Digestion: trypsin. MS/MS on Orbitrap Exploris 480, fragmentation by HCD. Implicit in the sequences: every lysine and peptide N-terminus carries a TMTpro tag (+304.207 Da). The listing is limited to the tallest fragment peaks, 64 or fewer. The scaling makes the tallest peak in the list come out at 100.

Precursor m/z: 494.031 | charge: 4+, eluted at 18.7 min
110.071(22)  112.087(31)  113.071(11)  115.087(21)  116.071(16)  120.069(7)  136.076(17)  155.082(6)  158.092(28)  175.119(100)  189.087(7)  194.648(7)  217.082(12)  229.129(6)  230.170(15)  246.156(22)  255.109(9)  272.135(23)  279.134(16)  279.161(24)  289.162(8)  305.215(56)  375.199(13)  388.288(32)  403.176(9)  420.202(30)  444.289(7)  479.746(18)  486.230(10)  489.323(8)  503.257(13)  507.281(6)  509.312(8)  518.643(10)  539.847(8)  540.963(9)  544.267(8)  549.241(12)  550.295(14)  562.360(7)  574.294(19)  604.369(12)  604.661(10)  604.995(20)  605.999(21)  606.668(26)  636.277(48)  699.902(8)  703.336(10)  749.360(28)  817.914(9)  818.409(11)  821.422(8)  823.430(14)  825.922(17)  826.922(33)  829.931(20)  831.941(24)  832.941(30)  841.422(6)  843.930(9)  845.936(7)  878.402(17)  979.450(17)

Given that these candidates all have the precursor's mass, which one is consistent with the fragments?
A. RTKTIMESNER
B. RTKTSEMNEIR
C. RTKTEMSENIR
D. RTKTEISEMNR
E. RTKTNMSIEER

Answer: D
Ion types: b and y; matched: 4 for A, 4 for B, 5 for C, 10 for D and 4 for E.

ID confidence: 0.99
Fragment assignments:
112.087  imm(R-NH3)
158.092  y1-NH3
175.119  y1
272.135  y2-NH3
289.162  y2
305.215  intact tag
403.176  y3-NH3
420.202  y3
489.323  b3-NH3^2
518.643  b8^3
539.847  b4-NH3^2
549.241  y4
562.360  b2
604.369  b5-NH3^2
636.277  y5
749.360  y6
878.402  y7
979.450  y8